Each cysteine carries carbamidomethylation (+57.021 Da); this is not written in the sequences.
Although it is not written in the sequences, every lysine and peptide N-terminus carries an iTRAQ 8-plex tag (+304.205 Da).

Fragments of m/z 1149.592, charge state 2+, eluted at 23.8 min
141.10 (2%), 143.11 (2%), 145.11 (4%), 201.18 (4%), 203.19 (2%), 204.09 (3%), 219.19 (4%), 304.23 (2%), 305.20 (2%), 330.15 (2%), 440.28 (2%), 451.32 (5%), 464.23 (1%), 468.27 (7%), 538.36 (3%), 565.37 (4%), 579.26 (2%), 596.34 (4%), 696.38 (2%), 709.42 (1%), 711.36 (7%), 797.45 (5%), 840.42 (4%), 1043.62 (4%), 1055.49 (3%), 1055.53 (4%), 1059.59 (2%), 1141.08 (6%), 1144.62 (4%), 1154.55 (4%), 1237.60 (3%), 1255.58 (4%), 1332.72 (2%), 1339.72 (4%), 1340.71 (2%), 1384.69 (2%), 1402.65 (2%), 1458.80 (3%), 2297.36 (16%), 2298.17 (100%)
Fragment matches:
440.28 a1
451.32 y1
468.27 b1
565.37 y2
596.34 b2
696.38 y3
711.36 b3
797.45 y4
840.42 b4
1043.62 y6
1055.49 b6
1141.08 p-NH3²⁺
1144.62 y7
1154.55 b7
1237.60 b8-H2O
1255.58 b8
1384.69 b9-H2O
1402.65 b9
1458.80 y10
2298.17 p
First choice: YQDENTVTFVTMNK 0.99
PTMs: only the fixed ones | Formula: C87[13C]14H160N24[15N]2O32S | Backbone bonds with an ion: 12 of 13 | Protein: Elongation factor 1-gamma (Ahy_B08g089274, A0A444XX41)

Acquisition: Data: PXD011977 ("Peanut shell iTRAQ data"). Sample species: Arachis hypogaea. The protein sample was treated with trypsin for digestion. Instrument | TripleTOF 5600.